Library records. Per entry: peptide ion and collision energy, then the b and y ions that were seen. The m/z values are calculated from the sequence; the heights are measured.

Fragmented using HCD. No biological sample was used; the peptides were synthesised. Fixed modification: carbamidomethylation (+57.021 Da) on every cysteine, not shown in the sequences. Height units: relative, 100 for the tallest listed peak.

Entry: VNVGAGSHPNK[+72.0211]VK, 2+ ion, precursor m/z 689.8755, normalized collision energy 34
147.1128	14	y1
214.1186	100	b2
246.1812	11	y2
505.2749	11	y9²⁺
533.7856	33	y10²⁺
583.3198	28	y11²⁺
640.3413	7	y12²⁺
657.3930	91	y5
794.4519	12	y6
881.4839	10	y7
938.5054	31	y8
1009.5425	16	y9
1066.5640	75	y10
1133.5698	6	b11
1165.6324	21	y11
1232.6382	9	b12

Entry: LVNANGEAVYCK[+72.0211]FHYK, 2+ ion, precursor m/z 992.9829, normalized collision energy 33
147.1128	28	y1
213.1598	57	b2
327.2027	43	b3
447.2350	20	y3
594.3035	25	y4
1658.7632	100	y13

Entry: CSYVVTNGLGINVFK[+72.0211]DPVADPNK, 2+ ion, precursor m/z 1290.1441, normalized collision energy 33
147.1128	6	y1
261.1557	8	y2
358.2085	74	y3
473.2354	18	y4
544.2725	23	y5
740.3937	100	y7
855.4207	29	y8
1055.5367	15	y9
1164.5718	10	b11
1202.6052	17	y10
1301.6736	10	y11
1415.7166	17	y12
1585.8220	15	y14
1755.9276	6	y16
1971.0182	5	y18

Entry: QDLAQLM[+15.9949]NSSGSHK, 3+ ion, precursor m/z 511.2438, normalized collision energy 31
142.5895	1	y2²⁺
147.1128	54	y1
214.6162	2	y4²⁺
244.0928	46	b2
258.1323	7	y5²⁺
284.1717	35	y2
301.6483	1	y6²⁺
357.1768	21	b3
358.6697	8	y7²⁺
371.2037	18	y3
428.2252	51	y4
432.1874	18	y8²⁺
488.7295	41	y9²⁺
515.2573	69	y5
552.7587	9	y10²⁺
556.2725	48	b5
588.2773	32	y11²⁺
602.2892	50	y6
644.8193	7	y12²⁺
669.3566	20	b6
693.3093	11	b13²⁺
702.3328	37	y13²⁺
716.3322	100	y7
816.3920	2	b7
863.3676	39	y8
976.4517	22	y9
1104.4990	3	b10
1104.5103	3	y10
1175.5474	3	y11